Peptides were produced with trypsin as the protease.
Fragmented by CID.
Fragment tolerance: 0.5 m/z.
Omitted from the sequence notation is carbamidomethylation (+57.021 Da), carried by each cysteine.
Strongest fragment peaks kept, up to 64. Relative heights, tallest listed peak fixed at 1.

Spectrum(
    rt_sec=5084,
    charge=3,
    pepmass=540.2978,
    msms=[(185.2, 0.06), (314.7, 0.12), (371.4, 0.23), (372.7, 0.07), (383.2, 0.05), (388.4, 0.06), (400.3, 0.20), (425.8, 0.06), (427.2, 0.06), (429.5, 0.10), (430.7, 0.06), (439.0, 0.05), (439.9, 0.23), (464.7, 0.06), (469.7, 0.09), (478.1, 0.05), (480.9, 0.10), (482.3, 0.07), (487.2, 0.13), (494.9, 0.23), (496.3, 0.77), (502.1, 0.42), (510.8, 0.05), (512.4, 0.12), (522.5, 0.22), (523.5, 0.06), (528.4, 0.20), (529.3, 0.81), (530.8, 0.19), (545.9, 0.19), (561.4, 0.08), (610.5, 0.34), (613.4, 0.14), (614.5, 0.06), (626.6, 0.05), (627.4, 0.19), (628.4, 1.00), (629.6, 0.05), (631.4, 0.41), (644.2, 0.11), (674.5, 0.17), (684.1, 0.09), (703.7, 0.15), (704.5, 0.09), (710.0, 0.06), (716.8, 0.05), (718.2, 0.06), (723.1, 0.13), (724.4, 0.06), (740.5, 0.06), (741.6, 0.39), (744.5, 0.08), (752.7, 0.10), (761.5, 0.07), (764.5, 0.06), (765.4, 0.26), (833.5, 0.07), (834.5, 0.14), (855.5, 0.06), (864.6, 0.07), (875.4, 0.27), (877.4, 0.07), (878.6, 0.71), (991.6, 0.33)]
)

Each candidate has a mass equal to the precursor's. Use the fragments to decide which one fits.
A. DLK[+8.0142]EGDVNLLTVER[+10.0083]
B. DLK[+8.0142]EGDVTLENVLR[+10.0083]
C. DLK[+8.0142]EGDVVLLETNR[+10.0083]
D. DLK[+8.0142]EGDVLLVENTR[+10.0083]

Candidate D, DLK[+8.0142]EGDVLLVENTR[+10.0083]. Ion matches (b and y): 9 for A, 6 for B, 11 for C and 18 for D.

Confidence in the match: 0.99
Peak assignments:
mz,ion
185.2,y1
314.7,y5++
371.4,y6++
400.3,y3
439.9,b8++
496.3,b9++
502.1,y13+++
529.3,y4
545.9,b10++
610.5,b11++
628.4,y5
718.2,b13++
741.6,y6
752.7,y13++
765.4,b7
878.6,b8
991.6,b9